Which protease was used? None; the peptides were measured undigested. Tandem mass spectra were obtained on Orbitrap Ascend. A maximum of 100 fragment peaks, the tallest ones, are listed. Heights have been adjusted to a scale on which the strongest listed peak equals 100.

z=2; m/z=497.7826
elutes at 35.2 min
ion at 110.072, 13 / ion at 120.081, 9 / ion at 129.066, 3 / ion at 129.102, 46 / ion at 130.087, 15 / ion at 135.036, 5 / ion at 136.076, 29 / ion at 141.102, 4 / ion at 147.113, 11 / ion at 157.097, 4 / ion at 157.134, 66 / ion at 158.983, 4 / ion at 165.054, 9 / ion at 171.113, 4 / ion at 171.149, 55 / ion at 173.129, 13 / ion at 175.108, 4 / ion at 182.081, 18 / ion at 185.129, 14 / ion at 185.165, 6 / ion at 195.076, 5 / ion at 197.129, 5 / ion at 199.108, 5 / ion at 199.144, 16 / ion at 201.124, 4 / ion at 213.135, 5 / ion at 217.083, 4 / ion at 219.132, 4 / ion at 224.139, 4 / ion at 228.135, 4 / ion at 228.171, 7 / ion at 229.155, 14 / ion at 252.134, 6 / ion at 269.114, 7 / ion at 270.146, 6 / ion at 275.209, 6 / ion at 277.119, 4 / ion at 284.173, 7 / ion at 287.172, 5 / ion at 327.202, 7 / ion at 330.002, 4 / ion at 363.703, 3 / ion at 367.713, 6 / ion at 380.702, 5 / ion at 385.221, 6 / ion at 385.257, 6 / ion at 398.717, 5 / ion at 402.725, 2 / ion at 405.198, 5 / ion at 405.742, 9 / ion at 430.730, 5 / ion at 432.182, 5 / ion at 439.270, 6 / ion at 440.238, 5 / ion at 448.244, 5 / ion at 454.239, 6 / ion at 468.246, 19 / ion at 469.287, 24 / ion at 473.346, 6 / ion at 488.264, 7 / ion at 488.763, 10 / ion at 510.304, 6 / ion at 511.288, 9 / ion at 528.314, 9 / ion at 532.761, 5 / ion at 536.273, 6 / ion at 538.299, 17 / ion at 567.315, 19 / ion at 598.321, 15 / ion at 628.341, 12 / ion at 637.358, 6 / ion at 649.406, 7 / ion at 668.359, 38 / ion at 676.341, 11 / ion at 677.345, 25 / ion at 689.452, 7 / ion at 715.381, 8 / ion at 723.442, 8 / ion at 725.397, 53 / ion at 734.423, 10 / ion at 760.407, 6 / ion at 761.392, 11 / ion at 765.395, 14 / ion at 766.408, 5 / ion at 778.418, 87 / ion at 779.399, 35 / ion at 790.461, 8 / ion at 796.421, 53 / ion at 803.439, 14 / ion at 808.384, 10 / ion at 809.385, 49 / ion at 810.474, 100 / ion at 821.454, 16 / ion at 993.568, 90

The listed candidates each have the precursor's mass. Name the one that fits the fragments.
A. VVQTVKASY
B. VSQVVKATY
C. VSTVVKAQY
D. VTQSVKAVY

A, peptide VVQTVKASY.

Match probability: 99%
Ions assigned: {"y7-H2O": 778.418, "a2": 171.149, "y7": 796.421, "y6": 668.359, "y7-NH3": 779.399, "imm. Y": 136.076, "y5": 567.315, "y4": 468.246, "y1": 182.081, "b2": 199.144, "y2": 269.114, "b3": 327.202, "y8++": 448.244, "y7++": 398.717, "internal-KAS": 287.172}